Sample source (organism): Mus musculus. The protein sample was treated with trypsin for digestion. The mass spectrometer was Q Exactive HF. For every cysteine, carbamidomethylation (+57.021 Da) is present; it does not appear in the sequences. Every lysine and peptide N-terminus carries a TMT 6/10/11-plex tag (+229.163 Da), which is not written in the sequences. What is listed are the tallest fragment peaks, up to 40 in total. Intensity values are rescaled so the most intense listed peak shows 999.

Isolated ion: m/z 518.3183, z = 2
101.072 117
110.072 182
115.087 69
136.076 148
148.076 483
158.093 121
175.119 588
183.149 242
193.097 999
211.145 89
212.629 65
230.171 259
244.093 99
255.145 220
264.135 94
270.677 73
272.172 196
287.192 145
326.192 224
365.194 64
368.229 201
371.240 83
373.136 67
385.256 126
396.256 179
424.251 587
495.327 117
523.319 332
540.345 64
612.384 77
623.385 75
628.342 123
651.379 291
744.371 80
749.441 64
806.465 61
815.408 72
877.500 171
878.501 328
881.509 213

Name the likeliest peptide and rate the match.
{"GHVQPIR": 0.98}

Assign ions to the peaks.
101.072 = Q immonium | 110.072 = H immonium | 158.093 = y1-NH3 | 175.119 = y1 | 183.149 = internal PI-CO | 211.145 = internal PI | 230.171 = whole tag | 287.192 = b1 | 326.192 = b4^2 | 365.194 = internal HVQ | 368.229 = y3-NH3 | 385.256 = y3 | 396.256 = a2 | 424.251 = b2 | 495.327 = a3 | 523.319 = b3 | 612.384 = y5 | 623.385 = a4 | 651.379 = b4 | 749.441 = y6

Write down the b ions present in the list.
b1, b2, b3 and b4.

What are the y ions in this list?
y1, y3, y5 and y6.

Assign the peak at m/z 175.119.
Peak at m/z 175.119, assigned y1: the last residue (R), charge 1+.